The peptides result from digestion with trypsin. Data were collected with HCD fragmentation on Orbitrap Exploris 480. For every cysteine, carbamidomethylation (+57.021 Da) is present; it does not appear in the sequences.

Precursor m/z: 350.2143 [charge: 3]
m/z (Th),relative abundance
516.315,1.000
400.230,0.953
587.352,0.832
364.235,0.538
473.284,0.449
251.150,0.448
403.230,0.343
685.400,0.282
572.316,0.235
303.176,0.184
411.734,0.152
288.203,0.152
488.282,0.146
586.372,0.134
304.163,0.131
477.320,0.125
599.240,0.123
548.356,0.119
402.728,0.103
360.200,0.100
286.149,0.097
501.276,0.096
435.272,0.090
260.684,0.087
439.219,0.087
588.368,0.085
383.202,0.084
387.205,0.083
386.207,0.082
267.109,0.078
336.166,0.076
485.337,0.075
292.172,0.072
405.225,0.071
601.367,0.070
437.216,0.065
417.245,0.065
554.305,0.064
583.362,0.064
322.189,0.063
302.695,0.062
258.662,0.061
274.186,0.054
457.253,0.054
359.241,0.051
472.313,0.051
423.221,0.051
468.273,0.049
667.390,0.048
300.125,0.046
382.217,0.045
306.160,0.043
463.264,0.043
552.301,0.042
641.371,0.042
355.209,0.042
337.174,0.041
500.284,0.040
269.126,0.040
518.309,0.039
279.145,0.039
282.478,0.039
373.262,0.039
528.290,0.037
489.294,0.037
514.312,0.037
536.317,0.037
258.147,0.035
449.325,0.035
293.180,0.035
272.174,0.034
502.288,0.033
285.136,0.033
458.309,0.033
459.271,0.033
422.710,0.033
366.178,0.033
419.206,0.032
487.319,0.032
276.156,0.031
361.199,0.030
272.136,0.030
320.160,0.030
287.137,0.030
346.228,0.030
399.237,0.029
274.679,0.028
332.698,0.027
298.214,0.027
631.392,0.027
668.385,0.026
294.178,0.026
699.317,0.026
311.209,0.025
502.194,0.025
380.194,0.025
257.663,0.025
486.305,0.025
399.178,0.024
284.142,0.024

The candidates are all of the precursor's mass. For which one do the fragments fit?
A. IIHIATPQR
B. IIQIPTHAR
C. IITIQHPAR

It is A, IIHIATPQR.

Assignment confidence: secure, 99%
Marked peaks:
m/z 274.679: b5++
m/z 286.149: y2-NH3+
m/z 303.176: y2+
m/z 322.189: internal HIA
m/z 346.228: b3-H2O+
m/z 364.235: b3+
m/z 382.217: y3-H2O+
m/z 383.202: y3-NH3+
m/z 400.230: y3+
m/z 402.728: y7-H2O++
m/z 411.734: y7++
m/z 435.272: internal IHIA
m/z 449.325: a4+
m/z 459.271: y8-H2O++
m/z 468.273: y8++
m/z 477.320: b4+
m/z 501.276: y4+
m/z 548.356: b5+
m/z 554.305: y5-H2O+
m/z 572.316: y5+
m/z 631.392: b6-H2O+
m/z 667.390: y6-H2O+
m/z 685.400: y6+